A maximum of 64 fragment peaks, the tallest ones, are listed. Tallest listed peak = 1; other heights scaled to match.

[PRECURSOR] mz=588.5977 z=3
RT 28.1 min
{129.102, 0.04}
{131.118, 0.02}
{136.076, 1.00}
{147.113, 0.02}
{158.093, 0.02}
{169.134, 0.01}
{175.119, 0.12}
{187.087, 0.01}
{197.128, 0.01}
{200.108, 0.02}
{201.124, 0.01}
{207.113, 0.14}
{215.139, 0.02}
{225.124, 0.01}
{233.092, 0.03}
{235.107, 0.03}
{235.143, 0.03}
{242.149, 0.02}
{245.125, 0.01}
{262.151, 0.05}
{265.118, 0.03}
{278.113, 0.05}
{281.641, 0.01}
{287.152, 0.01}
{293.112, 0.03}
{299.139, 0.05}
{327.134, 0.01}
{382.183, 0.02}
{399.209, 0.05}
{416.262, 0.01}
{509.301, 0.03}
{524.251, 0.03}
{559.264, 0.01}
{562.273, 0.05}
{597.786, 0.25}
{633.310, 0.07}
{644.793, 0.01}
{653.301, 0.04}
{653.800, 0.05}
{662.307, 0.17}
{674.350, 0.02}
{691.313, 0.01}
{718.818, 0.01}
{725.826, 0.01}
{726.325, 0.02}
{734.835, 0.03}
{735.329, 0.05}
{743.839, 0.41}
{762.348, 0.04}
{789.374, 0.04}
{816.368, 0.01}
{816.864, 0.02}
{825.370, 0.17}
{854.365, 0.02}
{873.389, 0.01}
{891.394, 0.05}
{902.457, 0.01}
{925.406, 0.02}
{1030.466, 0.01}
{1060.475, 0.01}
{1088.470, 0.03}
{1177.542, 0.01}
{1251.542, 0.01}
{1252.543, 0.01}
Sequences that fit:
#1 (carb)-AYYEFREEAYHSR - near certain
Chemical formula: C79H106N22O25
Precursor mass error: +0.7 ppm
Explained intensity: 85%
Bonds covered: 12 of 12
Species: Homo sapiens
Measured neutral mass: 1762.771 Da
Residues whose order the peaks leave open: none
Marked peaks:
- Imm-Y, 136.076
- y1-NH3, 158.093
- y1, 175.119
- y3++, 200.108
- internal AY-CO, 207.113
- internal AY, 235.107
- y2-NH3, 245.125
- y2, 262.151
- internal YE-CO, 265.118
- b2, 278.113
- y4++, 281.641
- internal YE, 293.112
- internal YY-CO, 299.139
- internal YY, 327.134
- y3-NH3, 382.183
- y3, 399.209
- y8++, 524.251
- y4, 562.273
- y9++, 597.786
- y5, 633.310
- y10-H2O++, 653.301
- y10-NH3++, 653.800
- y10++, 662.307
- y11-H2O++, 734.835
- y11-NH3++, 735.329
- y11++, 743.839
- y6, 762.348
- y12-H2O++, 816.368
- y12-NH3++, 816.864
- y12++, 825.370
- b6, 873.389
- y7, 891.394
- y8-NH3, 1030.466
- y9-NH3, 1177.542
Probable second peptide in the scan: LQLEETDHQKNLLDEELQR (4+, m/z 588.55): b2 242.149, y3 416.262, y5 674.350, y6 789.374, y7 902.457

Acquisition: Organism: Homo sapiens. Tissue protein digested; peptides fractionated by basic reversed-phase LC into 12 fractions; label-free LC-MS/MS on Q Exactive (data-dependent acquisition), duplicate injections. The proteins had been digested by trypsin. Dissociation method: HCD.